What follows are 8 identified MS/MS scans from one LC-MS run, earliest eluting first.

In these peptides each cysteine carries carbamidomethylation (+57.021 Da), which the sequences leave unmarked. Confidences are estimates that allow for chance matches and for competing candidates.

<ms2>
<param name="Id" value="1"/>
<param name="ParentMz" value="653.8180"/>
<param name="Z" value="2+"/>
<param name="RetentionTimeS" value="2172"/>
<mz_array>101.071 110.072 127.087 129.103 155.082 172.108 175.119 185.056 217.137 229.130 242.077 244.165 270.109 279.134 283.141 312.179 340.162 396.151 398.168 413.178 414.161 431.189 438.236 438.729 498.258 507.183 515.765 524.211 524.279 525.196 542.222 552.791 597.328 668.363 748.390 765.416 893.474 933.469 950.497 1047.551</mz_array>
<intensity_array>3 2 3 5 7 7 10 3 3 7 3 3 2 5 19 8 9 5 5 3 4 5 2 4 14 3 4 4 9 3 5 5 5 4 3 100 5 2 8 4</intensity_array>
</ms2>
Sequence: N(+0.98)SGPGQPAVWHR (secure, 99%)
Protein's organism: Homo sapiens
Fragment assignments:
  101.071 imm(Q)
  110.072 imm(H)
  127.087 GP-CO internal
  155.082 GP internal
  175.119 y1
  185.056 b2-H2O
  242.077 b3-H2O
  283.141 PGQ internal
  312.179 y2
  340.162 GPGQ internal
  396.151 b5-H2O
  414.161 b5
  438.729 y7-NH3++
  498.258 y3
  515.765 y9-NH3++
  524.211 b6-H2O
  524.279 y9++
  525.196 b6-NH3
  542.222 b6
  552.791 y10++
  597.328 y4
  668.363 y5
  748.390 y6-NH3
  765.416 y6
  893.474 y7
  933.469 y8-NH3
  950.497 y8
  1047.551 y9

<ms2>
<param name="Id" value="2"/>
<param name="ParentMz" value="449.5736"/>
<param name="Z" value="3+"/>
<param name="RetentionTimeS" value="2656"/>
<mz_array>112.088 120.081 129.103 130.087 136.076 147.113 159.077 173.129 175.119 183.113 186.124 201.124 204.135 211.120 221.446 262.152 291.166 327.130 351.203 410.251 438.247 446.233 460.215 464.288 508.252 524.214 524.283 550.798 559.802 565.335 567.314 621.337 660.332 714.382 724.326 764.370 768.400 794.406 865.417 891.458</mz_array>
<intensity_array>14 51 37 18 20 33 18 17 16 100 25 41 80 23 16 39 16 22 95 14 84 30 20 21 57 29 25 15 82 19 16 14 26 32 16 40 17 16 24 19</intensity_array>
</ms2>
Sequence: Q(+0.98)VARPGGDTIFGK (secure, 99%)
Protein's organism: Homo sapiens
Fragment assignments:
  112.088 imm(R-NH3)
  120.081 imm(F)
  129.103 y1-H2O
  130.087 y1-NH3
  147.113 y1
  186.124 y2-H2O
  201.124 a2
  204.135 y2
  327.130 PGGD internal
  351.203 y3
  438.247 b4-H2O
  446.233 y9++
  464.288 y4
  524.283 y10++
  550.798 y11-H2O++
  559.802 y11++
  565.335 y5
  764.370 b8-H2O
  794.406 y8
  865.417 b9-H2O
  891.458 y9
Apparently also in the isolation window: HGLEAISIM(+15.99)DSR (3+, m/z 448.89): y1 175.119, y2 262.152, b5 508.252, y4 524.214, b6 621.337, y6 724.326

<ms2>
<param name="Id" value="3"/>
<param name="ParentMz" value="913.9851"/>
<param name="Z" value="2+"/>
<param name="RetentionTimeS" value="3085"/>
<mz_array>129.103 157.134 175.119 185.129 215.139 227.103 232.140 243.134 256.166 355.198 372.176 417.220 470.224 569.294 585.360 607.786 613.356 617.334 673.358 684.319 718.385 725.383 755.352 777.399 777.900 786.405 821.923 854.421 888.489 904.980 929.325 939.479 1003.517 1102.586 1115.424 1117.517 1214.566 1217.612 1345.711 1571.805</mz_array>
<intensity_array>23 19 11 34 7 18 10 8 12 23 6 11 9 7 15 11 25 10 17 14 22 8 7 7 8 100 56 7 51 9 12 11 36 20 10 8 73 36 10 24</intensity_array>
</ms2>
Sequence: AIAPEKDVDGLTSINAGR (secure, 99%)
Fragment assignments:
  157.134 a2
  175.119 y1
  185.129 b2
  215.139 LT internal
  227.103 PE internal
  232.140 y2
  256.166 b3
  355.198 PEK internal
  417.220 y4
  470.224 PEKD internal
  569.294 PEKDV internal
  617.334 y6
  673.358 y13++
  684.319 PEKDVD internal
  718.385 y7
  725.383 b7
  777.399 y15-H2O++
  777.900 y15-H2O++ iso1
  786.405 y15++
  821.923 y16++
  888.489 y9
  904.980 parent-H2O++
  939.479 b9
  1003.517 y10
  1102.586 y11
  1217.612 y12
  1345.711 y13
  1571.805 y15

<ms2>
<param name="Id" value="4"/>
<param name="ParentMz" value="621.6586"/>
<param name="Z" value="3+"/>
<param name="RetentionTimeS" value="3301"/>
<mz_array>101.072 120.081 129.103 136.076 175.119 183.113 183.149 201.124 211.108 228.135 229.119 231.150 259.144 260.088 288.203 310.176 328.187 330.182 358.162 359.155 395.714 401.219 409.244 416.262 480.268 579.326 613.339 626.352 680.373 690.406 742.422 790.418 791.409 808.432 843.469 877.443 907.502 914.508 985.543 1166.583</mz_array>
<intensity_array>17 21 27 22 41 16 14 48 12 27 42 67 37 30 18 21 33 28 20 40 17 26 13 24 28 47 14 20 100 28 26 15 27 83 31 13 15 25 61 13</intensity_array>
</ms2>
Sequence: Q(+0.98)VVVQAASGDVQTYQIR (secure, 98%)
Protein's organism: Homo sapiens
Fragment assignments:
  101.072 imm(Q)
  136.076 imm(Y)
  175.119 y1
  201.124 a2
  211.108 b2-H2O
  228.135 VQ internal
  229.119 b2
  260.088 SGD internal
  288.203 y2
  310.176 b3-H2O
  328.187 b3
  359.155 SGDV internal
  395.714 y6-H2O++
  409.244 b4-H2O
  416.262 y3
  579.326 y4
  626.352 b6
  680.373 y5
  790.418 y6-H2O
  791.409 y6-NH3
  808.432 y6
  907.502 y7
  1166.583 y10

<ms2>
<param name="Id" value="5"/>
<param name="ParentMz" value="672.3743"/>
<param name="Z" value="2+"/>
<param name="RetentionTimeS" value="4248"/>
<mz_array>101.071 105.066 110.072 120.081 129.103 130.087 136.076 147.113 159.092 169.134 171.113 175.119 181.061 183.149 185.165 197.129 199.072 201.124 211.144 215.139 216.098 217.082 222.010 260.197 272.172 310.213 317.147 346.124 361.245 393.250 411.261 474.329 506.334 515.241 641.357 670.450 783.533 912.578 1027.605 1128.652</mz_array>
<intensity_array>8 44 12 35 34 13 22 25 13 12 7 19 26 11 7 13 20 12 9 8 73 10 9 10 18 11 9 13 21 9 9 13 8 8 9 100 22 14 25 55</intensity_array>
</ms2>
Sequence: SQTDEIPVLTLK (secure, 99%)
Protein's organism: Homo sapiens
Fragment assignments:
  101.071 imm(Q)
  129.103 y1-H2O
  130.087 y1-NH3
  147.113 y1
  169.134 PV-CO internal
  183.149 IP-CO internal
  197.129 PV internal
  199.072 b2-NH3
  211.144 IP internal
  215.139 LT internal
  216.098 b2
  217.082 TD internal
  260.197 y2
  310.213 IPV internal
  317.147 b3
  346.124 TDE internal
  361.245 y3
  411.261 PVLT internal
  474.329 y4
  670.450 y6
  783.533 y7
  912.578 y8
  1027.605 y9
  1128.652 y10

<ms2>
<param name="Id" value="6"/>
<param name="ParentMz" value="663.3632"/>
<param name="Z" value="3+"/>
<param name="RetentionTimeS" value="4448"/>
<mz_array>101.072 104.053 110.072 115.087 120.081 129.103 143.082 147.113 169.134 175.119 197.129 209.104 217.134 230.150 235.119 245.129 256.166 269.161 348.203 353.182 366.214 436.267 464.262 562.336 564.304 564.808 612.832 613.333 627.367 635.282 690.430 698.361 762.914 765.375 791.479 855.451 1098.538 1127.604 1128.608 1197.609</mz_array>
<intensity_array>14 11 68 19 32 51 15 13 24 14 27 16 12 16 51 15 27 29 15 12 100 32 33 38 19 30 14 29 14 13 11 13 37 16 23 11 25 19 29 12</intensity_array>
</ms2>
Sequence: AALAHPFFQDVTKPVPHL (secure, 99%)
Protein's organism: Homo sapiens
Fragment assignments:
  101.072 imm(Q)
  110.072 imm(H)
  115.087 a2
  120.081 imm(F)
  143.082 b2
  169.134 PV-CO internal
  197.129 PV internal
  209.104 AH internal
  217.134 PF-CO internal
  230.150 TK internal
  235.119 HP internal
  245.129 PF internal
  256.166 b3
  269.161 y2
  348.203 y3-H2O
  366.214 y3
  436.267 a5
  464.262 b5
  562.336 y5
  635.282 PFFQD internal
  690.430 y6
  762.914 y13++
  791.479 y7
  855.451 b8
  1098.538 b10
  1197.609 b11

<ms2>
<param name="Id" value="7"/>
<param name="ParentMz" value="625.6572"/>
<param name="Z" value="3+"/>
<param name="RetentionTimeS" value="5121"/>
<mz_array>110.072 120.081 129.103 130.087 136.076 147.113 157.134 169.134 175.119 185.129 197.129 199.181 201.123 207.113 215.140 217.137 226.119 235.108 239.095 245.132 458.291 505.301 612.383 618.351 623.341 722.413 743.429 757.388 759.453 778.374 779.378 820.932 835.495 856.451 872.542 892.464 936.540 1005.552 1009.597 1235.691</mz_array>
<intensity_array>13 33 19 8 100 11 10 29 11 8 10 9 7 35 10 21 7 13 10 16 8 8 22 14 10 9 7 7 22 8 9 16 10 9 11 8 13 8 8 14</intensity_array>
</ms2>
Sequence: YAGSNFPEHIFPALVGR (secure, 99%)
Protein's organism: Homo sapiens
Fragment assignments:
  110.072 imm(H)
  120.081 imm(F)
  136.076 imm(Y)
  157.134 AL-CO internal
  175.119 y1
  185.129 AL internal
  207.113 a2
  235.108 b2
  505.301 y9++
  612.383 y6
  618.351 y11++
  759.453 y7
  820.932 y15++
  856.451 y16++
  872.542 y8
  1009.597 y9
  1235.691 y11

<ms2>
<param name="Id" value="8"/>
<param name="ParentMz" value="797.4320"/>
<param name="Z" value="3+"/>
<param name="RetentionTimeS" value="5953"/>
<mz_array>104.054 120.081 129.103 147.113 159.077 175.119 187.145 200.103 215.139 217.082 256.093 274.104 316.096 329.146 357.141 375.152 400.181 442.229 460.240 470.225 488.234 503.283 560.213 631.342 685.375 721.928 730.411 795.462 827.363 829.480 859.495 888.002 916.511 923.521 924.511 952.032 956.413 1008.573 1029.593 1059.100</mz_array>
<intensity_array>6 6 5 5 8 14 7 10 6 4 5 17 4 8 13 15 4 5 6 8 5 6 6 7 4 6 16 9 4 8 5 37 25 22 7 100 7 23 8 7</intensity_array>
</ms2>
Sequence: TGDTLGAGQFSFQRPLLVLVDR (probable, 90%)
Protein's organism: Homo sapiens
Fragment assignments:
  120.081 imm(F)
  159.077 b2
  175.119 y1
  187.145 TL-CO internal
  215.139 TL internal
  217.082 DT internal
  256.093 b3-H2O
  274.104 b3
  357.141 b4-H2O
  375.152 b4
  460.240 a5
  470.225 b5-H2O
  488.234 b5
  721.928 y12++
  795.462 y13++
  859.495 y14++
  888.002 y15++
  923.521 y16++
  952.032 y17++
  1008.573 y18++
  1059.100 y19++

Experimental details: The specimen is from Homo sapiens. The sample: material: bladder tissue; method: LC-MS/MS, Q Exactive HF. These are HCD spectra.